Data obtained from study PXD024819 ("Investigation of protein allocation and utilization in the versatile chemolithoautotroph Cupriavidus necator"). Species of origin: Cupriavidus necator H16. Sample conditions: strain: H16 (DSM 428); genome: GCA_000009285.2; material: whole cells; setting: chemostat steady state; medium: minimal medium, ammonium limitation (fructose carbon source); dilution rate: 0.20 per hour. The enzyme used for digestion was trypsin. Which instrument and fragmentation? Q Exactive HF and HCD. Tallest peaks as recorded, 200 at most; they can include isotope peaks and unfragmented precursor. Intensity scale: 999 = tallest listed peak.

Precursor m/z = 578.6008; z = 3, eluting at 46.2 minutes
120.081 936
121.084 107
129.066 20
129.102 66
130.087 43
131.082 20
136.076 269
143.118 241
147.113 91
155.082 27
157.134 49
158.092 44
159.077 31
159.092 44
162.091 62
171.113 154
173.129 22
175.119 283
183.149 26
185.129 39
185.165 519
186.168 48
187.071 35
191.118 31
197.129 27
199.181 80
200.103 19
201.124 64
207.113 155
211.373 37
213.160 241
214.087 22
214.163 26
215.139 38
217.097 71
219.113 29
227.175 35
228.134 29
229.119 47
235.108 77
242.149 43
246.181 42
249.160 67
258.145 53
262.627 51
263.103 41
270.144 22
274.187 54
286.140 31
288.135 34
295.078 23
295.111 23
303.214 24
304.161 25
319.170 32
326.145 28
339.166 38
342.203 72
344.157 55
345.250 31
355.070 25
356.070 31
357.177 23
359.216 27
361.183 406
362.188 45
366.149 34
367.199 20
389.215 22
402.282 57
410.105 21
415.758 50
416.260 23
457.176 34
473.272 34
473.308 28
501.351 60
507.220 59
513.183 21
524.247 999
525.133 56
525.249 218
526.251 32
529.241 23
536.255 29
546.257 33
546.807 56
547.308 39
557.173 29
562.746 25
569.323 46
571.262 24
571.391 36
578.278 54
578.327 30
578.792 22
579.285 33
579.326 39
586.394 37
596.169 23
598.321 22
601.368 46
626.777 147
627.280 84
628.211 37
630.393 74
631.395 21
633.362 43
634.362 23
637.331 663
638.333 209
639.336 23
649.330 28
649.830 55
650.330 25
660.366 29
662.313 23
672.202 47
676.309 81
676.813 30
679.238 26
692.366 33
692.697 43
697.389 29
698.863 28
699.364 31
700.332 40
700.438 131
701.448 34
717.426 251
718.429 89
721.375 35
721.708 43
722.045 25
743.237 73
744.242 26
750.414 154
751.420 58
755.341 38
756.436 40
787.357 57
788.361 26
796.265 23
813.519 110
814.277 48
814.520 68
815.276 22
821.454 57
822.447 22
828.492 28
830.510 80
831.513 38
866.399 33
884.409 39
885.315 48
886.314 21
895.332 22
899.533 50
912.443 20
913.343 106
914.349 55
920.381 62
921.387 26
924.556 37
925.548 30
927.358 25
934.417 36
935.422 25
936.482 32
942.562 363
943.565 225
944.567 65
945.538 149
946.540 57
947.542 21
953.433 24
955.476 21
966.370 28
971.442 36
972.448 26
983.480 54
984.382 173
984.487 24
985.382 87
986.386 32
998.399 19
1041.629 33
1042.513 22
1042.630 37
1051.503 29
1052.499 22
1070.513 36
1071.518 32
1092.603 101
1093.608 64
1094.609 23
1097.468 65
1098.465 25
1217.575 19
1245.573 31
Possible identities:
* AVAFM[+15.9949]M[+15.9949]DDALLYGER (confidence 0.99)
Calculated mass: 1732.7800 Da | Matched intensity: 47% | Bond coverage: 13 of 14 | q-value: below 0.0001
Identified fragments: 120.081 = imm F; 121.084 = imm F isotope; 136.076 = imm Y; 143.118 = a2; 157.134 = internal AL-CO; 158.092 = y1-NH3; 159.077 = internal DA-CO; 171.113 = b2; 175.119 = y1; 185.129 = internal AL; 187.071 = internal DA; 191.118 = internal AF-CO; 199.181 = internal LL-CO; 219.113 = internal AF; 227.175 = internal LL; 242.149 = b3; 262.627 = y4^2; 295.078 = internal M[+15.9949]M[+15.9949]; 295.111 = internal FM[+15.9949]; 304.161 = y2; 319.170 = y5^2; 344.157 = y3-NH3; 361.183 = y3; 362.188 = y3 isotope; 366.149 = internal AFM[+15.9949]; 367.199 = y6-NH3^2; 389.215 = b4; 410.105 = internal M[+15.9949]M[+15.9949]D; 507.220 = y4-NH3; 513.183 = internal AFM[+15.9949]M[+15.9949]; 524.247 = y4; 525.133 = internal M[+15.9949]M[+15.9949]DD; 525.249 = y4 isotope; 526.251 = y4 2nd isotope; 536.255 = b5; 557.173 = internal FM[+15.9949]M[+15.9949]D; 637.331 = y5; 638.333 = y5 isotope; 639.336 = y5 2nd isotope; 750.414 = y6; 751.420 = y6 isotope; 821.454 = y7; 895.332 = b8-H2O; 913.343 = b8; 914.349 = b8 isotope; 920.381 = b9-CH4SO; 921.387 = b9-CH4SO isotope; 936.482 = y8; 966.370 = b9-H2O; 984.382 = b9; 985.382 = b9 isotope; 986.386 = b9 2nd isotope; 1051.503 = y9; 1052.499 = y9 isotope; 1097.468 = b10; 1098.465 = b10 isotope
Likely also present: LVELNLQVVK [z=2] - 147.113 = y1; 213.160 = b2; 246.181 = y2; 342.203 = b3; 345.250 = y3; 473.308 = y4; 586.394 = y5; 700.438 = y6; 813.519 = y7; 942.562 = y8; 1041.629 = y9